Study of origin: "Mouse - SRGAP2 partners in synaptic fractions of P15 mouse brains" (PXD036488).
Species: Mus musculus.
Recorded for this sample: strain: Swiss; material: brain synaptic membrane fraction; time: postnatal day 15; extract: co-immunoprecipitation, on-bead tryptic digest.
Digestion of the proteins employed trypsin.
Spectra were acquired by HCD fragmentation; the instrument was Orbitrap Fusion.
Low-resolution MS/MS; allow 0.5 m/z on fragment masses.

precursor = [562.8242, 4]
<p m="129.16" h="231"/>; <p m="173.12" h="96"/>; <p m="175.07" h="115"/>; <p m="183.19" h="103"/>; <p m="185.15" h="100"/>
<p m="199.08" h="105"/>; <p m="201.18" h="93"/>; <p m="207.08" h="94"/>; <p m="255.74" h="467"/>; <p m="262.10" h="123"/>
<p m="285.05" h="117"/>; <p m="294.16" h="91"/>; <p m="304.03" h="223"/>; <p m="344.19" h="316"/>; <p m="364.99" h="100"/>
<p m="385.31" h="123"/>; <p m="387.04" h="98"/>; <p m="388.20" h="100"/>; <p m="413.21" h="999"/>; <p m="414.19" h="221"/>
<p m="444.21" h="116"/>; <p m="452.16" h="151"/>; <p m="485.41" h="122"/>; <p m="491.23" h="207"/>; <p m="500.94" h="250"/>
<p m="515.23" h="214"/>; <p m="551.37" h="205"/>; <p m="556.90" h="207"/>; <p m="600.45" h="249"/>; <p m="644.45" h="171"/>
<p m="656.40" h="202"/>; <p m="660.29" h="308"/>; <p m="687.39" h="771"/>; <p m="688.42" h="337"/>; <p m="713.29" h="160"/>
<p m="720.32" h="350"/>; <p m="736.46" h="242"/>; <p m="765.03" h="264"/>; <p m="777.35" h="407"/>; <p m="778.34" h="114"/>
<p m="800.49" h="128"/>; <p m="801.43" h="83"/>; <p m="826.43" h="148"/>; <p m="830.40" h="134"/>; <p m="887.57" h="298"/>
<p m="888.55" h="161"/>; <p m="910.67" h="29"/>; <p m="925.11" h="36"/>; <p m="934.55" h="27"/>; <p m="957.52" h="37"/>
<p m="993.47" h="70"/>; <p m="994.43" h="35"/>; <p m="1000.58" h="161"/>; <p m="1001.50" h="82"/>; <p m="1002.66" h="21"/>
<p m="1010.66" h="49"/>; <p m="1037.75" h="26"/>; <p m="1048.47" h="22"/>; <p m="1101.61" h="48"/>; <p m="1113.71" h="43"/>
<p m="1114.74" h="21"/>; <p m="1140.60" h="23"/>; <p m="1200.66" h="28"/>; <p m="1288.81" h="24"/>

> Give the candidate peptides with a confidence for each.
RQQPPLGPSSSLLSLPSLKSR
Match confidence: 99%

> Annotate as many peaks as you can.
[(413.21, "b3"), (687.39, "y6"), (255.74, "b4^2"), (777.35, "b7"), (720.32, "b6"), (688.42, "y6 isotope"), (344.19, "y6^2"), (887.57, "y8"), (765.03, "y15^2"), (500.94, "y9^2"), (736.46, "y14^2"), (129.16, "a1"), (414.19, "b3 isotope"), (644.45, "y12^2"), (1000.58, "y9"), (888.55, "y8 isotope"), (830.40, "b16^2"), (800.49, "y7"), (262.10, "y2"), (285.05, "b2"), (444.21, "y8^2"), (175.07, "y1"), (778.34, "b7 isotope"), (207.08, "b3^2"), (801.43, "y7 isotope"), (1001.50, "y9 isotope"), (1113.71, "y10"), (1200.66, "y11"), (1048.47, "b10"), (1114.74, "y10 isotope")]

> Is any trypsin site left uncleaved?
missed=2; after R1 and K19.

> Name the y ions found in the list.
y1, y2, y6, y7, y8, y9, y10, y11, y12, y14 and y15.

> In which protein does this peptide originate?
TBC1 domain family member 10B (Tbc1d10b, Q8BHL3), residues 634 to 654.